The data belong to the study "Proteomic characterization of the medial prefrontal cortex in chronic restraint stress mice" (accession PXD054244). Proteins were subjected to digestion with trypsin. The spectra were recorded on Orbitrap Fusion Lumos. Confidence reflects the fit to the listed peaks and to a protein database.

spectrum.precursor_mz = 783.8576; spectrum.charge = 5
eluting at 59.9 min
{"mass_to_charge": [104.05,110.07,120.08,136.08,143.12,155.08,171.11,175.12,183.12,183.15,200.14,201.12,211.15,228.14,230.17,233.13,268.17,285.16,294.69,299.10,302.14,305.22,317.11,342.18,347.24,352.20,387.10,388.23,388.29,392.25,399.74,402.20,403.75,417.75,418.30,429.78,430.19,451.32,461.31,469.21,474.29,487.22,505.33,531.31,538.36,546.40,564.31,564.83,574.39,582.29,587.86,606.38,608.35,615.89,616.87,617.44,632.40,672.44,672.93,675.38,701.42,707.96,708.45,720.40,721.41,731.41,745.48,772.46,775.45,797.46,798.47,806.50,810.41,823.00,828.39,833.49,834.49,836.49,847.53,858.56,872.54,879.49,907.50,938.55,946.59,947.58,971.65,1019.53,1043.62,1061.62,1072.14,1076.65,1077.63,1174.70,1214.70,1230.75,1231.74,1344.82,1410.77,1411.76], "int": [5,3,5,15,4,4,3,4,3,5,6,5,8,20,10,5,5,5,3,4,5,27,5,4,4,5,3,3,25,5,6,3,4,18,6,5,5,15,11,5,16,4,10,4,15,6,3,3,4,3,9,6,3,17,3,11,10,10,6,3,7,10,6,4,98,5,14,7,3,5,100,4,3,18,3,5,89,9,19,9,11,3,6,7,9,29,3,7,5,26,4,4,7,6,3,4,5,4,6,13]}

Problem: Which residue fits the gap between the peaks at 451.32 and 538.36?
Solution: The two peaks differ by 87.04; this matches serine (S), residue mass 87.03.

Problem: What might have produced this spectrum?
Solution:
#1 (tmtpro)-SITDIINIGIGGSDLGPLMVTEALK(tmtpro)PYSK(tmtpro) (99%)

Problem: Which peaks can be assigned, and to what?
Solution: 451.32 -> y1 | 538.36 -> y2 | 701.42 -> y3 | 798.47 -> y4 | 399.74 -> y4++ | 615.89 -> y5++ | 672.44 -> y6++ | 707.96 -> y7++ | 823.00 -> y9++ | 872.54 -> y10++ | 392.25 -> b1 | 505.33 -> b2 | 606.38 -> b3 | 721.41 -> b4 | 834.49 -> b5 | 947.58 -> b6 | 1061.62 -> b7 | 1174.70 -> b8 | 1231.74 -> b9 | 1344.82 -> b10 | 1043.62 -> b7-H2O | 1214.70 -> b9-NH3 | 806.50 -> a5 | 143.12 -> int IG-CO | 155.08 -> int GP | 171.11 -> int IG | 183.12 -> int VT-H2O | 183.15 -> int PL-CO | 200.14 -> int IN-CO | 201.12 -> int VT | 211.15 -> int PL | 228.14 -> int IN | 268.17 -> int LGP | 285.16 -> int NIG | 302.14 -> int TEA | 317.11 -> int GGSD | 546.40 -> int LK(tmtpro) | 617.44 -> int ALK(tmtpro) | 104.05 -> imm(M) | 136.08 -> imm(Y) | 305.22 -> whole tag